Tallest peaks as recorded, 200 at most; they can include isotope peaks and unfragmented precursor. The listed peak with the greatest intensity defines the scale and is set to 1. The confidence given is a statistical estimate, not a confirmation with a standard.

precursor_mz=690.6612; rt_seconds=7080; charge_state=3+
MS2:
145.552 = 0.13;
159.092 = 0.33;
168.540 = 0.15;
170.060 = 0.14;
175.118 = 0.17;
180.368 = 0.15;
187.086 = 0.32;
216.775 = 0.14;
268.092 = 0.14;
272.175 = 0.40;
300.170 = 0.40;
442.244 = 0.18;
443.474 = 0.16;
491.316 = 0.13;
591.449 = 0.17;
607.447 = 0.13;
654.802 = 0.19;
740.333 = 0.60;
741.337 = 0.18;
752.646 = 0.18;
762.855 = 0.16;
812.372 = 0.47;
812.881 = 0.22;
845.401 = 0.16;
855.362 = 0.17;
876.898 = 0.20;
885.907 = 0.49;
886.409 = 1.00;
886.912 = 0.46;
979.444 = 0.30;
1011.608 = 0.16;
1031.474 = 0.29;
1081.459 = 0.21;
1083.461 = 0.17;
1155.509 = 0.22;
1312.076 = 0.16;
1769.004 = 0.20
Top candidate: LWFTVDRAPEDWEYSR
Chance of being right: 90%
Modified residues: none | Precursor mass error: -1.2 ppm | Share of listed intensity explained: 58% | Cleavages seen: 7 of 15 | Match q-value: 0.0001 | From protein: NADH-cytochrome b5 reductase (CYB5R3, A0A671XFI9) | Protein's organism: Sparus aurata | Measured neutral mass: 2068.962 Da
Interpreted peaks: imm W at 159.092; y1 at 175.118; a2 at 272.175; b2 at 300.170; y10^2+ at 654.802; y5 at 740.333; y5 M+1 at 741.337; y13^2+ at 812.372; y13^2+ M+1 at 812.881; y6 at 855.362; y14-H2O^2+ at 876.898; y14^2+ at 885.907; y14^2+ M+1 at 886.409; y14^2+ M+2 at 886.912; y8 at 1081.459

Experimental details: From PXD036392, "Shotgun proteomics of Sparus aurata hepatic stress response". The analysed material came from Sparus aurata. Sample details: material: liver; trial: overcrowding; time: 54 days. The digest was prepared with trypsin. Instrument for these spectra: Q Exactive.